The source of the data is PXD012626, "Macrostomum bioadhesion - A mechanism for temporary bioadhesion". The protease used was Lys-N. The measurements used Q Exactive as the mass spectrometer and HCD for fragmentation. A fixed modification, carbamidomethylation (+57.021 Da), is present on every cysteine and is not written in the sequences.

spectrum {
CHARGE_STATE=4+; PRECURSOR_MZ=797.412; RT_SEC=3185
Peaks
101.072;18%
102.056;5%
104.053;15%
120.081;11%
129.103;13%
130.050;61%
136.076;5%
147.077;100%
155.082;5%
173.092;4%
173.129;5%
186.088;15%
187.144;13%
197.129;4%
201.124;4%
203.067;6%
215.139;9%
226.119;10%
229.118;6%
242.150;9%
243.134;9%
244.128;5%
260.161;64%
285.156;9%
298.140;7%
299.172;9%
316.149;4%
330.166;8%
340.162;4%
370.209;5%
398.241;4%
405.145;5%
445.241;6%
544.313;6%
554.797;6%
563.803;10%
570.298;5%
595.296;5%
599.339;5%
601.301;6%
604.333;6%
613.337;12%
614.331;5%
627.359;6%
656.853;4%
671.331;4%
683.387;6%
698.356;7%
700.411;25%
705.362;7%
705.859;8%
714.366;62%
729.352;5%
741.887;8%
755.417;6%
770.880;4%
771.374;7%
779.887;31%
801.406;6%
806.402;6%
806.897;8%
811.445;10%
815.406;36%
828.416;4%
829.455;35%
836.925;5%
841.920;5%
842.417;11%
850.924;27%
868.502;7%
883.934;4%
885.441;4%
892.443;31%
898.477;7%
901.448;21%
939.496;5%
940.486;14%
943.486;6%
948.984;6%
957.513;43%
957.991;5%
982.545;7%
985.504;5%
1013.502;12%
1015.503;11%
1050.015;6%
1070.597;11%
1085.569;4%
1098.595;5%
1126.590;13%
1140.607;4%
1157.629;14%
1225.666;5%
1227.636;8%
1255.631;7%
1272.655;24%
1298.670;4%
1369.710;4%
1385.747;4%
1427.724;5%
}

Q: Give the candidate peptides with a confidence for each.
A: {"KDRVQQLNGSVSDMAATIDSLQERVGQLQ": "almost certain, 99%"}

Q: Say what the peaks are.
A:
ion	m/z
y1	147.077
y2	260.161
y4	445.241
y5	544.313
y6	700.411
y7	829.455
y8	957.513
y9	1070.597
y10	1157.629
y11	1272.655
y12	1385.747
b2	244.128
b5	627.359
b6	755.417
b7	868.502
b8	982.545
b10	1126.590
b10++	563.803
b11	1225.666
b11++	613.337
b12++	656.853
b13	1427.724
b13++	714.366
b14++	779.887
b15++	815.406
b16++	850.924
b17++	901.448
b17+++	601.301
b18++	957.991
b19++	1015.503
y1-NH3	130.050
y2-H2O	242.150
y2-NH3	243.134
y3-H2O	370.209
y6-NH3	683.387
y7-H2O	811.445
y8-H2O	939.496
y8-NH3	940.486
y10-NH3	1140.607
y11-NH3	1255.631
b2-H2O	226.119
b10-H2O++	554.797
b11-H2O++	604.333
b13-H2O++	705.362
b13-NH3++	705.859
b14-H2O++	770.880
b14-NH3++	771.374
b15-H2O++	806.402
b15-NH3++	806.897
b16-H2O++	841.920
b16-NH3++	842.417
b17-H2O++	892.443
b18-H2O++	948.984
b20-H2O++	1050.015
AT-H2O internal	155.082
AT internal	173.092
SL-CO internal	173.129
GQ internal	186.088
TI-CO internal	187.144
TI-H2O internal	197.129
SL internal	201.124
SD internal	203.067
TI internal	215.139
ID internal	229.118
LNG internal	285.156
IDS-H2O internal	298.140
GQL internal	299.172
IDS internal	316.149
TID internal	330.166
VGQL internal	398.241
SDMA internal	405.145
immonium Q	101.072
immonium E	102.056
immonium M	104.053